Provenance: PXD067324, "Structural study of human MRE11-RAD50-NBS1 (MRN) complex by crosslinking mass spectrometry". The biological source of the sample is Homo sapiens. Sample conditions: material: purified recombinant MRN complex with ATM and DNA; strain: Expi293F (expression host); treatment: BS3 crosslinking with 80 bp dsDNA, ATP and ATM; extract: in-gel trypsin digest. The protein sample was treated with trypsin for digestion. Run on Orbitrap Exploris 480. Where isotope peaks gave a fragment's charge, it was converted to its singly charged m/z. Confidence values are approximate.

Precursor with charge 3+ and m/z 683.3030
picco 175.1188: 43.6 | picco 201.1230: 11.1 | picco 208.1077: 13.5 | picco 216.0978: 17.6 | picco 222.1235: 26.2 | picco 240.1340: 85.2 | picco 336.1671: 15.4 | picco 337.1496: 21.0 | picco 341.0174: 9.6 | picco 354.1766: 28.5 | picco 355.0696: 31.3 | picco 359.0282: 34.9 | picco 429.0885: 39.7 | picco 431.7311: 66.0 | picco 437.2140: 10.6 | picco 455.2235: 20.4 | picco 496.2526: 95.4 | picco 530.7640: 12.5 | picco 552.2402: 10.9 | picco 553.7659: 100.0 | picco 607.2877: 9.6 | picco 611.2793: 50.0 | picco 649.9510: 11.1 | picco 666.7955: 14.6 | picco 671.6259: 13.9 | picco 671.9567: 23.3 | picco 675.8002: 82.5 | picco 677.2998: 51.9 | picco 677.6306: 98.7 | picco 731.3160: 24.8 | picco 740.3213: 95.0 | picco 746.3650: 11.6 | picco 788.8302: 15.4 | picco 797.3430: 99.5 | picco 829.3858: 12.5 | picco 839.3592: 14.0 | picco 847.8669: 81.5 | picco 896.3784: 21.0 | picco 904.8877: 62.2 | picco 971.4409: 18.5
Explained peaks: 175.1188 -> y(1); 607.2877 -> y(5); 431.7311 -> y(7)^2; 496.2526 -> y(8)^2; 553.7659 -> y(9)^2; 611.2793 -> y(10)^2; 675.8002 -> y(11)^2; 740.3213 -> y(12)^2; 797.3430 -> y(13)^2; 847.8669 -> y(14)^2; 904.8877 -> y(15)^2; 240.1340 -> b(2); 354.1766 -> b(3); 455.2235 -> b(4); 746.3650 -> y(6)-17; 666.7955 -> y(11)-18^2; 731.3160 -> y(12)-18^2; 788.8302 -> y(13)-17^2; 839.3592 -> y(14)-17^2; 896.3784 -> y(15)-17^2; 222.1235 -> b(2)-18; 336.1671 -> b(3)-18; 337.1496 -> b(3)-17; 437.2140 -> b(4)-18; 552.2402 -> b(5)-17; 677.2998 -> parent-18^3; 677.6306 -> parent-17^3; 216.0978 -> internal-NT
Assignment: [Gln->pyro-Glu]-QKNTNEEDDEVREAMTR
ID confidence: very strong
PTMs: cyclisation to pyroglutamate on the N-terminus | Backbone bonds with an ion: 11 of 16 | From protein: Double-strand break repair protein MRE11 (MRE11, P49959) | Position in protein: 509-525 | Species: Homo sapiens | Neutral mass: 2046.887 Da | Order taken from the database: Q1-K2, V11-R12, E13-T16